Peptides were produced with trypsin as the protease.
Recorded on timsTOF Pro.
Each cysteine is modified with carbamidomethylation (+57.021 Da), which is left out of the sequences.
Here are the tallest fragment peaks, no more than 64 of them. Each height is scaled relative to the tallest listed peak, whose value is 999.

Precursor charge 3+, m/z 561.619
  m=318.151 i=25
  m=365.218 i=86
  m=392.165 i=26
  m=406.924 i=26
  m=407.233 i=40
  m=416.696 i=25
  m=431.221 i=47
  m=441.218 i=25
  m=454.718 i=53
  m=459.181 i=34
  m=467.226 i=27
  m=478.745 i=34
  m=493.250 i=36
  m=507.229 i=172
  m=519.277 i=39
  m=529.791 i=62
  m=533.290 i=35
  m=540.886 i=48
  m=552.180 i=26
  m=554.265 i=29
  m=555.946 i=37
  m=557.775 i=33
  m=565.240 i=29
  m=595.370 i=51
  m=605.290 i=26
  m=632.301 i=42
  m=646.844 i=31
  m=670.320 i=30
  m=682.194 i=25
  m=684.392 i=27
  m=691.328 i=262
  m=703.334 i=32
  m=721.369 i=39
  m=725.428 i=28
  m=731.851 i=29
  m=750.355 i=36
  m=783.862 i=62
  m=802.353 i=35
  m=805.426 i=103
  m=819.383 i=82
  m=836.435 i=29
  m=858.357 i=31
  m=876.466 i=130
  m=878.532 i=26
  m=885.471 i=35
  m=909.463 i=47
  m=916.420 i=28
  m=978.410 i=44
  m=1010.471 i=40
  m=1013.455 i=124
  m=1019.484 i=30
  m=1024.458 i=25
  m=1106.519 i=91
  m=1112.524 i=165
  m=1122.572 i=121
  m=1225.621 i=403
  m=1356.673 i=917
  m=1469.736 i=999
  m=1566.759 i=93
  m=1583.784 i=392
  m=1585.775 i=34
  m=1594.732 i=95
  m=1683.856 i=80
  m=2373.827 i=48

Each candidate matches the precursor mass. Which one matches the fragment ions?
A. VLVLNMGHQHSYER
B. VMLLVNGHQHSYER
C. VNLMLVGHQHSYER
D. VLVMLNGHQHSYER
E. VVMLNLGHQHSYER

Candidate C: VNLMLVGHQHSYER. Looking at matched b and y ions, we get 7 for A, 8 for B, 11 for C, 7 for D and 7 for E.

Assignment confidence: almost certain, 99%
Assignments: 1469.736 is y12+ | 1356.673 is y11+ | 1225.621 is y10+ | 1583.784 is y13+ | 691.328 is y5+ | 507.229 is y8++ | 1112.524 is y9+ | 1013.455 is y8+ | 1566.759 is y13-NH3+ | 819.383 is y6+ | 555.946 is precursor-NH3+++ | 802.353 is y6-NH3+ | 670.320 is y11-NH3++ | 554.265 is y4+ | 467.226 is y3+ | 441.218 is b4-NH3+